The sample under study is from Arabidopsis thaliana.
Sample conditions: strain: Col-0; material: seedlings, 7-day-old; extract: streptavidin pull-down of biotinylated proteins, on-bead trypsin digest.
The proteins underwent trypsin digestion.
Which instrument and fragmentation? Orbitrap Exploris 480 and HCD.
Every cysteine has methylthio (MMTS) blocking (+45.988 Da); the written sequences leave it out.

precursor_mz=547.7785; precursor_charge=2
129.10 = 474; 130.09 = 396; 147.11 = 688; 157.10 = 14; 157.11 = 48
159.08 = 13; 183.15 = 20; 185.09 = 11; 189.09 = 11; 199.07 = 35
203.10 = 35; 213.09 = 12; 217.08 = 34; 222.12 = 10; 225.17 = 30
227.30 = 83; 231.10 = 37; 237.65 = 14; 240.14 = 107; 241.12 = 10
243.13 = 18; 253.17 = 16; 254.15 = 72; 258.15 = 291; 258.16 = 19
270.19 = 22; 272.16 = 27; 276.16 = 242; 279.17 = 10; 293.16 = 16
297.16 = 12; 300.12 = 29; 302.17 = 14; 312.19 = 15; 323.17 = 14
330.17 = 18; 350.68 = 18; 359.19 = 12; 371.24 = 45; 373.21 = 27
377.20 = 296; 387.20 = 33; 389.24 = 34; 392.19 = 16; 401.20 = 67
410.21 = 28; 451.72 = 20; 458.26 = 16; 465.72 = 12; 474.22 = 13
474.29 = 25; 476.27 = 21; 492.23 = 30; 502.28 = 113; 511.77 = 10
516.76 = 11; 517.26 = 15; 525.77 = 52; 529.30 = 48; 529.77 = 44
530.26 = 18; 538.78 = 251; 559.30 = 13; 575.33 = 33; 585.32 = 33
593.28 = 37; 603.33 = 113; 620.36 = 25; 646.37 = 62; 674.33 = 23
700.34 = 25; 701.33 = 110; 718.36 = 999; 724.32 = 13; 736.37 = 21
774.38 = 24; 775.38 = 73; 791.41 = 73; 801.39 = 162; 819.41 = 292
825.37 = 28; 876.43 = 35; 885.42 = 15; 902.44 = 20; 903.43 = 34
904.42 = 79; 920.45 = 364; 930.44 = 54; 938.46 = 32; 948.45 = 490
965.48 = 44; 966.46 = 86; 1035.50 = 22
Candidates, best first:
1. RLTMTDTEK - 99%
Theoretical neutral mass: 1093.5438 Da; Precursor mass error: -1.2 ppm; Cleavages seen: 8 of 8; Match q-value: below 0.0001
Ion assignments:
b6 718.36
y1 147.11
b8 948.45
y1-18 129.10
y1-17 130.09
a8 920.45
y3 377.20
b7 819.41
y2-18 258.15
precursor-18^2 538.78
y2 276.16
b7-18 801.39
b5 603.33
b4 502.28
b6-17 701.33
a7 791.41
b7-18^2 401.20
b8-18 930.44
b3 371.24
y5 593.28
int(TE) 231.10
int(TD-18) 199.07
int(TE-28) 203.10
int(TD) 217.08
b5-18 585.32
a5 575.33
y8 938.46
y4 492.23
b7^2 410.21
y7 825.37
b6-18 700.34
a4 474.29
b2 270.19
b4-17^2 243.13
b6-18^2 350.68
b5-18^2 293.16
b2-17 253.17
b5^2 302.17
y6 724.32
y4-18 474.22
int(TE-18) 213.09
b8-18^2 465.72
y3-18 359.19
int(TD-28) 189.09